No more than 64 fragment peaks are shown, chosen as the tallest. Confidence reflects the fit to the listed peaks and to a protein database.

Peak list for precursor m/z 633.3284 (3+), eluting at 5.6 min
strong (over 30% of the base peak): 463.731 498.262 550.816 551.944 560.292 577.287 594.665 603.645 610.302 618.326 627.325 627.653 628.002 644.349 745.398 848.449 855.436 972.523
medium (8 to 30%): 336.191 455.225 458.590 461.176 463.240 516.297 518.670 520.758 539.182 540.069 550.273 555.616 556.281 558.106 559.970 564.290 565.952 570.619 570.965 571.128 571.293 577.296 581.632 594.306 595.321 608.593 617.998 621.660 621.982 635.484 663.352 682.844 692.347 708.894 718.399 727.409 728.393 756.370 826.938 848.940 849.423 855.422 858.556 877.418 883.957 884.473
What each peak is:
516.297	y(5)
644.349	y(6)
745.398	y(7)
972.523	y(9)
550.816	y(10)++
848.449	y(15)++
883.957	y(16)++
463.731	b(8)++
520.758	b(9)++
577.296	b(10)++
855.436	b(15)++
718.399	y(13)-NH3++
455.225	b(8)-NH3++
682.844	b(12)-H2O++
627.325	parent-H2O+++
627.653	parent-NH3+++
Putative peptide: MANEKHSKNITQRGNVA (prob. 0.99)
PTMs: none
Error: +2.4 ppm
Share of listed intensity explained: 32%
Cleavages seen: 9 of 16
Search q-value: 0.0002
Residues the ladder does not order: N3-S7, R13-N15, V16-A17

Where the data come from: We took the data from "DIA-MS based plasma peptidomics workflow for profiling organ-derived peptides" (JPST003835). Sample: Mus musculus. The sample: material: liver; extract: endogenous peptide extract. Undigested sample; no protease applied. The measurements were made on timsTOF HT.